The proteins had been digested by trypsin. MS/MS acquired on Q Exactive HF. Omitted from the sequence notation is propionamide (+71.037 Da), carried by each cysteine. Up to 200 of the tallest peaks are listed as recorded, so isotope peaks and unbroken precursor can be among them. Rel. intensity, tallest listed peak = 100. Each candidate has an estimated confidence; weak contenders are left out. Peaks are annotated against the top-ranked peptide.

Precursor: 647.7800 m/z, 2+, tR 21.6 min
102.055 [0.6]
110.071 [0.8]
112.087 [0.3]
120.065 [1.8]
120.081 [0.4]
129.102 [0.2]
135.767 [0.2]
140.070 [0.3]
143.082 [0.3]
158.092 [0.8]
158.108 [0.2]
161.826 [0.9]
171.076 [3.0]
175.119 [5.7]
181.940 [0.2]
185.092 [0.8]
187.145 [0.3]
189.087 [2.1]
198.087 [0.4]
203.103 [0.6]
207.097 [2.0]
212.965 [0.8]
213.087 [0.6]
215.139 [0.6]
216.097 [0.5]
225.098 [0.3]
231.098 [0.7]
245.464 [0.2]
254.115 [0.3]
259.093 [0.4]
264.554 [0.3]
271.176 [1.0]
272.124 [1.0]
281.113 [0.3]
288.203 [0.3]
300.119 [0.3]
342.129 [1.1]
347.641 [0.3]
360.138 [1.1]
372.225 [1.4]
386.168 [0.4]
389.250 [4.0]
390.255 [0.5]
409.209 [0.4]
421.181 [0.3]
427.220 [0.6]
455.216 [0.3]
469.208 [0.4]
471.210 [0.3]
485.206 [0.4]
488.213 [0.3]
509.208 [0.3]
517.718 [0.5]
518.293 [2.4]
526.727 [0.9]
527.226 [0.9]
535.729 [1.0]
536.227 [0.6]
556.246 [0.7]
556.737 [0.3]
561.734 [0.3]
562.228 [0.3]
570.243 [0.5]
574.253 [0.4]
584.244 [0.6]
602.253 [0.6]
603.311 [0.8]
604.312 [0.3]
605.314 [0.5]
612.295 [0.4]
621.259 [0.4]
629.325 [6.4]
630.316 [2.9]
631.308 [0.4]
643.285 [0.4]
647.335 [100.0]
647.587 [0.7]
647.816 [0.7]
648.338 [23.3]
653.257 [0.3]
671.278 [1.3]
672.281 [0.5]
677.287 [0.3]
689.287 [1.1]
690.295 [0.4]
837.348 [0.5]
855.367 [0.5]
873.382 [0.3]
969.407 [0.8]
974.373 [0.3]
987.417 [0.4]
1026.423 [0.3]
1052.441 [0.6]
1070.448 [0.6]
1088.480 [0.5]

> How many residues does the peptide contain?
Its length is 12 residues.

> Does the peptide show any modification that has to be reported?
None.

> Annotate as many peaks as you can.
y1 = 120.065, y2 = 207.097, b2 = 231.098, b5 = 602.253, b6 = 689.287, b8 = 873.382, b9 = 987.417, y2-H2O = 189.087, y11-H2O²⁺ = 574.253, b2-H2O = 213.087, b3-H2O = 300.119, b5-H2O = 584.244, b6-H2O = 671.278, b8-H2O = 855.367, b9-H2O = 969.407, b9-H2O²⁺ = 485.206, b10-H2O = 1070.448, b10-H2O²⁺ = 535.729, a1 = 102.055, a2 = 203.103, int. SPS-H2O = 254.115, int. SPS = 272.124, int. SPSN = 386.168, immonium H = 110.071, immonium F = 120.081, b10-H2O²⁺ isotope = 536.227, b6-H2O isotope = 672.281, b6 isotope = 690.295

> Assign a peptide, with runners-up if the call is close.
1. ETSFHSPSNTST [99%]

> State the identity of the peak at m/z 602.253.
At m/z 602.253: b5, corresponding to the first 5 residues (ETSFH), charge 1+.

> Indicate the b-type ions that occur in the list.
b2, b5, b6, b8 and b9.